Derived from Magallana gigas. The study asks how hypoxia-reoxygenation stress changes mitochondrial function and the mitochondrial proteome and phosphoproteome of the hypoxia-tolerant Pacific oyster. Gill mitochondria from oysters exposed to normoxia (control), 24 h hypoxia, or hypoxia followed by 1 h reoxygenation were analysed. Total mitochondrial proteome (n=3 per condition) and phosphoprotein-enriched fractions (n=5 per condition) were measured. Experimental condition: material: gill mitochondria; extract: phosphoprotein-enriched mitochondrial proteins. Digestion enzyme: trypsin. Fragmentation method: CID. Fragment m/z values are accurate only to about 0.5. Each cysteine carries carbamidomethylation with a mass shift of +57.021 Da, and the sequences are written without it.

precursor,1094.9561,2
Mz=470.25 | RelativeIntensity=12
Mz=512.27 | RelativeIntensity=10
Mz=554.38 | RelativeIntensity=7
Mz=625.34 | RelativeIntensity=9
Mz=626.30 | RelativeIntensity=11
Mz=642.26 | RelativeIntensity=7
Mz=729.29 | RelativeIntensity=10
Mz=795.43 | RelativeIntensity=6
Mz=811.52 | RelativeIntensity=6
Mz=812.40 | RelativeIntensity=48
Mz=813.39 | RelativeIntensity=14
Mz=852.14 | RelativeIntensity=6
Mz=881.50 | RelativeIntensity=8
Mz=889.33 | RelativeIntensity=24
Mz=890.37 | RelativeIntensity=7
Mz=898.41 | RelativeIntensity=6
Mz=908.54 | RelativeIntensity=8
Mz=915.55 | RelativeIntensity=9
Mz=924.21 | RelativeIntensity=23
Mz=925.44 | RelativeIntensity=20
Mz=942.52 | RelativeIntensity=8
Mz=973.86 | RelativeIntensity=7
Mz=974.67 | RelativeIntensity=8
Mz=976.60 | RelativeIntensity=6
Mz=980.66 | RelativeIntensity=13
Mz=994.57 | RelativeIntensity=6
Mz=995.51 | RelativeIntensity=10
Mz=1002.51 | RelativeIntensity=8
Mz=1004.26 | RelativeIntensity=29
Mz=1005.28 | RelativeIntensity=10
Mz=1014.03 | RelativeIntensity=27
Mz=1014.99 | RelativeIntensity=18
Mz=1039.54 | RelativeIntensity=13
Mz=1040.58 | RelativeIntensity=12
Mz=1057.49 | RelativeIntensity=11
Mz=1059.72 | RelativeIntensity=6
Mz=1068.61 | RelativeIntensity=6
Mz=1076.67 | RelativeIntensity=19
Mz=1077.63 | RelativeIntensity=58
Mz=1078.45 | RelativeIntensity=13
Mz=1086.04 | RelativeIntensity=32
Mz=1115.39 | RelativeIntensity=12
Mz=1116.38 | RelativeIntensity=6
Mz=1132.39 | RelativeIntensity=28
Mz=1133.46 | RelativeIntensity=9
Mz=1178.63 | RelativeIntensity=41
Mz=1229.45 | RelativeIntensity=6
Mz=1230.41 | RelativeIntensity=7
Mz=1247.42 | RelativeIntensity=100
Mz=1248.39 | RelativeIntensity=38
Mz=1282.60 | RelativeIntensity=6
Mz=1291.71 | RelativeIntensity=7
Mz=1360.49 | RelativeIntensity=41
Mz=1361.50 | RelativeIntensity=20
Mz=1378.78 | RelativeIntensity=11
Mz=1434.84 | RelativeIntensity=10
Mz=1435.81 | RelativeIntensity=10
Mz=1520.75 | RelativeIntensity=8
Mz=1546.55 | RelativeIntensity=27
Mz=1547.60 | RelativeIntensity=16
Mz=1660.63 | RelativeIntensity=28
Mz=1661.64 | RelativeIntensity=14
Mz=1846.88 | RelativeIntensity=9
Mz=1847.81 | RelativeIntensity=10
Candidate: QTLWNWIDQDCSGDYCK
Conf.: 99%
Modifications: only the fixed ones | Bonds covered: 12 of 16 | Neutral mass: 2187.898 Da
Interpreted peaks: 470.25 (y3) | 512.27 (b4-NH3) | 625.34 (b5-H2O) | 626.30 (b5-NH3) | 642.26 (y5) | 729.29 (y6) | 811.52 (b6-H2O) | 812.40 (b6-NH3) | 813.39 (b6-NH3 isotope) | 889.33 (y7) | 890.37 (y7 isotope) | 942.52 (b7) | 980.66 (y15++) | 1004.26 (y8) | 1005.28 (y8 isotope) | 1039.54 (b8-H2O) | 1057.49 (b8) | 1086.04 (precursor-H2O++) | 1115.39 (y9-NH3) | 1116.38 (y9-NH3 isotope) | 1132.39 (y9) | 1133.46 (y9 isotope) | 1229.45 (y10-H2O) | 1230.41 (y10-NH3) | 1247.42 (y10) | 1248.39 (y10 isotope) | 1282.60 (b10-H2O) | 1360.49 (y11) | 1361.50 (y11 isotope) | 1546.55 (y12) | 1660.63 (y13) | 1661.64 (y13 isotope) | 1846.88 (y14) | 1847.81 (y14 isotope)